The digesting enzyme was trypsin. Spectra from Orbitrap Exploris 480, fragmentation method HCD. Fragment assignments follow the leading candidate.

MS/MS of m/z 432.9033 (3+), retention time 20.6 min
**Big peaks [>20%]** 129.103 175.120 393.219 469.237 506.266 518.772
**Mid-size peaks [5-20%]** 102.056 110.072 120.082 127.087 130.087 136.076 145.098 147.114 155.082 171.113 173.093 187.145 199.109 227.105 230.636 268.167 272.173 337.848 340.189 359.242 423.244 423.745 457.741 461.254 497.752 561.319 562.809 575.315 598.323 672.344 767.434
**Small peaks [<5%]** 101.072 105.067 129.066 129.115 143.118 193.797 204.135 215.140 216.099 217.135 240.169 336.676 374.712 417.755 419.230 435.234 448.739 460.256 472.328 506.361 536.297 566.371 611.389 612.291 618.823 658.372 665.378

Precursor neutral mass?
1295.688 Da [(m/z − 1.00728) × 3].

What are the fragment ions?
{"175.120": "y1 +R", "230.636": "y3++ +ER", "672.344": "y5 +PD", "336.676": "y5++", "393.219": "y6++ +L", "457.741": "y7++ +E", "506.266": "y8++ +P", "337.848": "y8+++", "562.809": "y9++ +L", "173.093": "b2 +AT", "448.739": "y7-H2O++", "497.752": "y8-NH3++", "155.082": "b2-H2O", "268.167": "b3-H2O", "145.098": "a2", "340.189": "internal-LPE", "102.056": "E immonium", "129.115": "R immonium"}

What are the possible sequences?
ATLPELPDERR - near certain, 99%